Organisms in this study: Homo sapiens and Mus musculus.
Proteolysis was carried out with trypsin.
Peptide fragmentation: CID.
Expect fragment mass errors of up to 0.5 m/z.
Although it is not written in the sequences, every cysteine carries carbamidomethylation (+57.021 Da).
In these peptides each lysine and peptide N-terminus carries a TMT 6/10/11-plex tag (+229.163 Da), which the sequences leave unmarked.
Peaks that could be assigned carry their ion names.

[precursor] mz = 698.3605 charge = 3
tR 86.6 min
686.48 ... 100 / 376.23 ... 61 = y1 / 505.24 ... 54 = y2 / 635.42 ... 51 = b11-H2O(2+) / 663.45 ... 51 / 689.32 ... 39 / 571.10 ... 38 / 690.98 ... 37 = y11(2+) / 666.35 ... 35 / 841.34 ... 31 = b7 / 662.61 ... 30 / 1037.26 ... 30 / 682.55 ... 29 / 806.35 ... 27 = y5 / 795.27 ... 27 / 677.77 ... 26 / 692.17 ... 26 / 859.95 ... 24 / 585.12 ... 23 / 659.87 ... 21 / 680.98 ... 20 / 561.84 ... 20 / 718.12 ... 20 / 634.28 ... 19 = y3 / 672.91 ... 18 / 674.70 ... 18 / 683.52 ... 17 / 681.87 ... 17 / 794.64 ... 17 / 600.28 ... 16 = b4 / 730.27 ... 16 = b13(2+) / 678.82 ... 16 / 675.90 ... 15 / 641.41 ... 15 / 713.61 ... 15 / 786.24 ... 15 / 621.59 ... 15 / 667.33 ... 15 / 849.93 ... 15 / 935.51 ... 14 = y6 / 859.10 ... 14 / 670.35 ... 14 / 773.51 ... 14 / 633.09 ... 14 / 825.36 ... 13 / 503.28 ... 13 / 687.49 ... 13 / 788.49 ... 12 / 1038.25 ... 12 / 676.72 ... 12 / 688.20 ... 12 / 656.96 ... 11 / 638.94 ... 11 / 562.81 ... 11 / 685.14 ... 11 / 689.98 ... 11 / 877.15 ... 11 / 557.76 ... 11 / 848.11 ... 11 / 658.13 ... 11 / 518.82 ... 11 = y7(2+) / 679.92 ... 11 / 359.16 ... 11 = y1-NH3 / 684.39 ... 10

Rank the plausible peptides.
LEGALGADTTEDGEEK (99%)